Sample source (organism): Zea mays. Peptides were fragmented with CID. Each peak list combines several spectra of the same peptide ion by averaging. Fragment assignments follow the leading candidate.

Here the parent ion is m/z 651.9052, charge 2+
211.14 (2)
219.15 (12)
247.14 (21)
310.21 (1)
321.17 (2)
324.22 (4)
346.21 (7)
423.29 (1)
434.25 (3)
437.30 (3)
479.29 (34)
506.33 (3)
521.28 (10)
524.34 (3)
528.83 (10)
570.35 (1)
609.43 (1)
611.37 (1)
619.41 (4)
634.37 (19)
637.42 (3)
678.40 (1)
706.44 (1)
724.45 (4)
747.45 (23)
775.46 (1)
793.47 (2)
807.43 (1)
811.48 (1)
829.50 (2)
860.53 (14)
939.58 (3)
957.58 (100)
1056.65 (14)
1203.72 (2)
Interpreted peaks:
321.17	y3 +SSK
434.25	y4 +L
521.28	y5 +S
634.37	y6 +L
747.45	y7 +I
860.53	y8 +L
957.58	y9 +P
479.29	y9++
1056.65	y10 +V
528.83	y10++
1203.72	y11 +F
247.14	b2 +VF
346.21	b3 +V
939.58	y9-H2O
219.15	a2
211.14	internal PL
310.21	internal VPL
324.22	internal PLI
423.29	internal VPLI
437.30	internal PLIL
524.34	internal PLILS
637.42	internal PLILSL
Hits:
#1 VFVPLILSLSSK (confidence 99%)
Modified residues: none; Theoretical neutral mass: 1301.7959 Da; Share of listed intensity explained: 93%; Bonds covered: 9 of 11